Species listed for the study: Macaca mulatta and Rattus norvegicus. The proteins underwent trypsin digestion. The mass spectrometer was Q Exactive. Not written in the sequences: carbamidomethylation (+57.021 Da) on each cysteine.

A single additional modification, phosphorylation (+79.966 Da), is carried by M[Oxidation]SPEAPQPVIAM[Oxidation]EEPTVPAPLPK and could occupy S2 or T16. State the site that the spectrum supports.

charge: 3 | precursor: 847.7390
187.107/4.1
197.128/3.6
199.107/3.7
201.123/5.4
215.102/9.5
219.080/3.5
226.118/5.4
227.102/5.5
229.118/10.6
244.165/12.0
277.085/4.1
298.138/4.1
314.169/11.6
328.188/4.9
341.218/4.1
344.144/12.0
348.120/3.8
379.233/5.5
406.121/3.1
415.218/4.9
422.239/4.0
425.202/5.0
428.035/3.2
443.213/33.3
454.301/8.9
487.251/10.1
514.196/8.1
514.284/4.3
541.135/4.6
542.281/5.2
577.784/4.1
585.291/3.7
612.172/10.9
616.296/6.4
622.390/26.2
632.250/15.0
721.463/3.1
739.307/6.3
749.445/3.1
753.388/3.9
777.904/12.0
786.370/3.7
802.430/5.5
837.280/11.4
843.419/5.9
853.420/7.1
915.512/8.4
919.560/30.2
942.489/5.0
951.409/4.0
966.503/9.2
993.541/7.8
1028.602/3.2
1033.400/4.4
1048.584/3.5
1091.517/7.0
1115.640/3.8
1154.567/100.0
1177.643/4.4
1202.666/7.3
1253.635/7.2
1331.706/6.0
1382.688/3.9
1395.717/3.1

Localized to S2: M[Oxidation]S[Phospho]PEAPQPVIAM[Oxidation]EEPTVPAPLPK. The site that agrees with b5+ at 612.172, b7+ at 837.280 and y9+ at 919.560 is S2 and not T16.

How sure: 99%
Fragment assignments:
mz,ion
244.165,y2+
298.138,internal-PEA
348.120,internal-AM[Oxidation]E
379.233,internal-PAPL
422.239,internal-PQPV
454.301,y4+
514.196,b5-H3PO4+
541.135,b4+
612.172,b5+
622.390,y6+
721.463,y7+
739.307,b7-H3PO4+
837.280,b7+
919.560,y9+
1033.400,b9+
1177.643,y11+
1395.717,y13+